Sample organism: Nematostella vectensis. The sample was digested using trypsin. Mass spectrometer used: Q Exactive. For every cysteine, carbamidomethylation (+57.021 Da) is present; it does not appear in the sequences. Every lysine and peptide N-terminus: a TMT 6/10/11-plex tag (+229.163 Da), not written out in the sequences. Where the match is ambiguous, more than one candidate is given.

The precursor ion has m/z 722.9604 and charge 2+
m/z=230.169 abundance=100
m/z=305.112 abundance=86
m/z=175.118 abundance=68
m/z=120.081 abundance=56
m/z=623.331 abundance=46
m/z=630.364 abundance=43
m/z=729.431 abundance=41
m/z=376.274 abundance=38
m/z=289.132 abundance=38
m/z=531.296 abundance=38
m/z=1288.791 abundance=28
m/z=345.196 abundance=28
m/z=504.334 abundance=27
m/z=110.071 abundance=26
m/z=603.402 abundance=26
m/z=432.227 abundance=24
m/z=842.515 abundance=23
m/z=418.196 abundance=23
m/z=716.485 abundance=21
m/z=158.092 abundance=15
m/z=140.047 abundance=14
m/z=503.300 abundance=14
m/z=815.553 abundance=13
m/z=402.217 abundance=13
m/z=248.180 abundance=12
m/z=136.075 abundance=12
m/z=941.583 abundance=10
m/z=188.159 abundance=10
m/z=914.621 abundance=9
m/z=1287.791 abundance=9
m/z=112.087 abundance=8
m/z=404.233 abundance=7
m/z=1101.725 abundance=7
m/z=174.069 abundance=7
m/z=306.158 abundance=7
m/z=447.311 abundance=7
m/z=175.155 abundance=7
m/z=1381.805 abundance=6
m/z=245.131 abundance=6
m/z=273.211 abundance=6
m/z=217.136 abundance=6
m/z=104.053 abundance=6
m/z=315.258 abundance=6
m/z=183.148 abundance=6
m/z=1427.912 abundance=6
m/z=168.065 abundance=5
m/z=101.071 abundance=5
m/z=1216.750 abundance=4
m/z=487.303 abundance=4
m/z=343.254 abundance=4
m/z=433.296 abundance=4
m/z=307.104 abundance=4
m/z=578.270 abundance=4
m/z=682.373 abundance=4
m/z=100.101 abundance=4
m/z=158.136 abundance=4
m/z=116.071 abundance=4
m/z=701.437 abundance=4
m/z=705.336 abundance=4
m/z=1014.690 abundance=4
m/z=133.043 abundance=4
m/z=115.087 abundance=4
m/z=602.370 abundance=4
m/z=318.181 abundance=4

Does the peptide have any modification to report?
No reportable modification.

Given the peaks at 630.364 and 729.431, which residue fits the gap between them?
Gap of 99.067 observed, consistent with residue mass 99.068 for valine (V).

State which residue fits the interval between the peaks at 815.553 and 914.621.
The step is 99.068; valine (V) has residue mass 99.068 and matches it.

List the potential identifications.
* DSVVVIVQK (confidence 99%)

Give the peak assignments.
{"Q immonium": 101.071, "whole tag": 230.169, "b1": 345.196, "y1": 376.274, "a2": 404.233, "b2": 432.227, "y2-NH3": 487.303, "a3": 503.300, "y2": 504.334, "b3": 531.296, "a4": 602.370, "y3": 603.402, "b4": 630.364, "a5": 701.437, "y4": 716.485, "b5": 729.431, "y5": 815.553, "b6": 842.515, "y6": 914.621, "b7": 941.583}

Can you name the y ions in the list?
y1, y2, y3, y4, y5 and y6.